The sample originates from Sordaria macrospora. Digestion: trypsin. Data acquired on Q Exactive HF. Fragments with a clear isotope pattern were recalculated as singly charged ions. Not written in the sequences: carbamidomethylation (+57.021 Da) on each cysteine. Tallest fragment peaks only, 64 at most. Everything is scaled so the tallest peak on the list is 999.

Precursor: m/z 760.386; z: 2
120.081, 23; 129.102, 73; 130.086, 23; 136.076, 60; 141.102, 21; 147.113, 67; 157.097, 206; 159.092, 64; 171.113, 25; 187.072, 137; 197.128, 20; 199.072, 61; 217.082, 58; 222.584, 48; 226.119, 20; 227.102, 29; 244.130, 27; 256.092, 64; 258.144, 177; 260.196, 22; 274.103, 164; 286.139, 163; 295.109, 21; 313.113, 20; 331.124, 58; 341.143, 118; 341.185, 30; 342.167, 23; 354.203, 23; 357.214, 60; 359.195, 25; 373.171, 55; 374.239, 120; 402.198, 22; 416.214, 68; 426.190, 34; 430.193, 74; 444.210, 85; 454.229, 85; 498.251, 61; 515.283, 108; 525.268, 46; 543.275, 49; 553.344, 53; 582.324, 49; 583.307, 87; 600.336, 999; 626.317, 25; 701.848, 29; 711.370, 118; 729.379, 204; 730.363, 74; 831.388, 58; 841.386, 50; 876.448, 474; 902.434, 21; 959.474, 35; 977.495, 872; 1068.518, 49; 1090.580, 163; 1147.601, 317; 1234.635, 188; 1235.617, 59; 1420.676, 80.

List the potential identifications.
VGESGLTFEPENIK - 99%

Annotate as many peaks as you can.
* 147.113 = y1+
* 260.196 = y2+
* 374.239 = y3+
* 600.336 = y5+
* 729.379 = y6+
* 876.448 = y7+
* 977.495 = y8+
* 1090.580 = y9+
* 1147.601 = y10+
* 1234.635 = y11+
* 157.097 = b2+
* 286.139 = b3+
* 373.171 = b4+
* 430.193 = b5+
* 543.275 = b6+
* 130.086 = y1-NH3+
* 357.214 = y3-NH3+
* 582.324 = y5-H2O+
* 583.307 = y5-NH3+
* 711.370 = y6-H2O+
* 959.474 = y8-H2O+
* 701.848 = y13-H2O++
* 525.268 = b6-H2O+
* 626.317 = b7-H2O+
* 902.434 = b9-H2O+
* 129.102 = a2+
* 258.144 = a3+
* 402.198 = a5+
* 515.283 = a6+
* 171.113 = internal-GL
* 187.072 = internal-GE
* 199.072 = internal-ES-H2O
* 217.082 = internal-ES
* 227.102 = internal-EP
* 256.092 = internal-GES-H2O
* 274.103 = internal-GES
* 331.124 = internal-GESG
* 341.143 = internal-PEN
* 359.195 = internal-SGLT
* 454.229 = internal-PENI
* 120.081 = imm(F)